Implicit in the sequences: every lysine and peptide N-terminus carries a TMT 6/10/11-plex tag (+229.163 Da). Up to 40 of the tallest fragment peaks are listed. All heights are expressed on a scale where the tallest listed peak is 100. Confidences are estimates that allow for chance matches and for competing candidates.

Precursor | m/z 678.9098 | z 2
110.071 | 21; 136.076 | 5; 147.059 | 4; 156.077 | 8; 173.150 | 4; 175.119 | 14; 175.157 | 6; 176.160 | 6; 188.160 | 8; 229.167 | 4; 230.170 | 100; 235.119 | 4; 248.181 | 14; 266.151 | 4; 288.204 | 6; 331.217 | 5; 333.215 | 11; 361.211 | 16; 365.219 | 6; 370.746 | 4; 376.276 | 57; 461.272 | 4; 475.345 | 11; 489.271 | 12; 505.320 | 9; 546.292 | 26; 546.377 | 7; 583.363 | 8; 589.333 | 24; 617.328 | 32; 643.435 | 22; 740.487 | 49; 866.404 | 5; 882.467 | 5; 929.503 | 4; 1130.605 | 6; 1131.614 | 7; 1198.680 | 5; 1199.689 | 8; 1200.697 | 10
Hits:
#1 MQGAPPAVK | very strong
Modifications: only the fixed ones | Molecular formula: C55[13C]8H107N13[15N]2O15S | Share of listed intensity explained: 70% | Bond coverage: 8 of 8 | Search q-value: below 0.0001 | Residues whose order the peaks leave open: none
What each peak is: 376.276 [y1+] | 475.345 [y2+] | 546.377 [y3+] | 643.435 [y4+] | 740.487 [y5+] | 370.746 [y5++] | 361.211 [b1+] | 489.271 [b2+] | 546.292 [b3+] | 617.328 [b4+] | 882.467 [b7+] | 333.215 [a1+] | 461.272 [a2+] | 589.333 [a4+] | 266.151 [internal-APP] | 365.219 [internal-PPAV] | 230.170 [whole tag]

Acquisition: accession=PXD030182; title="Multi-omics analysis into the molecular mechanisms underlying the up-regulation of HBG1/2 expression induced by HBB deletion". Sample organism: Homo sapiens. Peptides were generated by digestion with trypsin. Acquired on LTQ Orbitrap with HCD.